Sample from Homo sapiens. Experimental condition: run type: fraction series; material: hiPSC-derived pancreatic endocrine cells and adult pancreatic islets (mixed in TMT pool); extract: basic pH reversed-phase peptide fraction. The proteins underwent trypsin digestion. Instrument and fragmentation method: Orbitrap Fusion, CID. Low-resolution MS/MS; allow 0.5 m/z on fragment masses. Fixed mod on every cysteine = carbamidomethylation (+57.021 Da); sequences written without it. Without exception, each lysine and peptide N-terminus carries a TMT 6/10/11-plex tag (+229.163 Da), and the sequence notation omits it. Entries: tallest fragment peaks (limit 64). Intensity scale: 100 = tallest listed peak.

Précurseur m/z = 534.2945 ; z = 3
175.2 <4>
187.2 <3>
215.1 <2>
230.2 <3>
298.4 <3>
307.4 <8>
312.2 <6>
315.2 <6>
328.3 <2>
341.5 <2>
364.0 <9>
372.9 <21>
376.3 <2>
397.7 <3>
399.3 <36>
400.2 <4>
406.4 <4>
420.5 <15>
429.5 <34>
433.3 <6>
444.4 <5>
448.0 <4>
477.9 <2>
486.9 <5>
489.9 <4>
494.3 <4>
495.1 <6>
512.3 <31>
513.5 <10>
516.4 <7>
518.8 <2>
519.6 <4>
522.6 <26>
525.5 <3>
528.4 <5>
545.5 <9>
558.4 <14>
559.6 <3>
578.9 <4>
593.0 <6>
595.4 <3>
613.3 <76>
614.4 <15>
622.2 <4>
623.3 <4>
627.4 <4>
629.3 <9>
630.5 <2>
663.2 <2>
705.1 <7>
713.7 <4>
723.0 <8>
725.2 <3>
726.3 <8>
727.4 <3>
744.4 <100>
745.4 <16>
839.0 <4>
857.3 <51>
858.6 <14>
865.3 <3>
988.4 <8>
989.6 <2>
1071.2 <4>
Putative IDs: {"TLNADLMTLSHR": "99%"}
Share of listed intensity explained: 73%; Bond coverage: 9 of 11; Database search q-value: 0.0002; Source protein: Laminin subunit alpha-1 (LAMA1, P25391); Protein's organism: Homo sapiens; Observed mass: 1599.862 Da
Ions assigned:
y1+: 175.2
y2+: 312.2
y6++: 372.9
y3+: 399.3
y3+ isotope: 400.2
b6-H2O++ or y7-H2O++: 420.5
y7++ or b6++: 429.5
b2+: 444.4
y8++: 486.9
y4-H2O+: 494.3
y4+: 512.3
y4+ isotope: 513.5
y9++: 522.6
b8++: 545.5
b3+: 558.4
b3+ isotope: 559.6
y5-H2O+: 595.4
y5+: 613.3
y5+ isotope: 614.4
b4+: 629.3
b4+ isotope: 630.5
b5-H2O+ or y6-H2O+: 726.3
y6+ or b5+: 744.4
y7+ or b6+: 857.3
b7+: 988.4